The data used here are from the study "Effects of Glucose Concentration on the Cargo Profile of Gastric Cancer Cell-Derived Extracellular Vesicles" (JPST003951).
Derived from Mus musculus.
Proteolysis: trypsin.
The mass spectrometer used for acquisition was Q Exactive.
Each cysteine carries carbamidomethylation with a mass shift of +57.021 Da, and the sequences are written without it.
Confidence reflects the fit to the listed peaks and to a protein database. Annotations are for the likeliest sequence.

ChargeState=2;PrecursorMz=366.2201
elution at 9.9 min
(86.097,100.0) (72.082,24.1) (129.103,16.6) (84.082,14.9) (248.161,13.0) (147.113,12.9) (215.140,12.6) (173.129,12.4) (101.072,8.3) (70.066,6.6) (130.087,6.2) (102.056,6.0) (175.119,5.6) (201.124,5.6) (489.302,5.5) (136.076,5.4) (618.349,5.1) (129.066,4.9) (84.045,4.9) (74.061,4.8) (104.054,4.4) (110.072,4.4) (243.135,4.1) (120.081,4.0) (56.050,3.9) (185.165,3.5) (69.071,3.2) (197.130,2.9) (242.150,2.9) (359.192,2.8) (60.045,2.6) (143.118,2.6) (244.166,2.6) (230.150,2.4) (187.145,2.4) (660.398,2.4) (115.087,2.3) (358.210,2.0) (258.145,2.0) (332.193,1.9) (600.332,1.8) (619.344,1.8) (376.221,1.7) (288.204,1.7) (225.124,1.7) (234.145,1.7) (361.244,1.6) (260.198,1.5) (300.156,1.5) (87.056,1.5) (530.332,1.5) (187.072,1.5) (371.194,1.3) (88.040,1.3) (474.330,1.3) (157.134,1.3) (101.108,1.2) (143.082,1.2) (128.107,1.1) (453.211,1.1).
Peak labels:
y1 +K	147.113
y2 +T	248.161
y3 +L	361.244
y4 +I	474.330
y6 +GE	660.398
b2 +AG	129.066
b4 +EI	371.194
y1-H2O	129.103
y1-NH3	130.087
y2-H2O	230.150
a2	101.072
int GE	187.072
int LT-CO	187.145
int LT-H2O	197.130
int LT	215.140
int EI-H2O	225.124
int EI	243.135
int GEI	300.156
Imm-T	74.061
Imm-E-H2O	84.045
Imm-K-NH3	84.082
Imm-L/I	86.097
Imm-K	101.108
Imm-E	102.056
Best match: AGEILTK, 99%
Modifications: none
Formula: C32H58N8O11
Monoisotopic mass: 730.4225 Da
Precursor mass error: +4.3 ppm
Matched intensity: 63%
Bond coverage: 6 of 6
Measured neutral mass: 730.426 Da
Residues the ladder does not order: none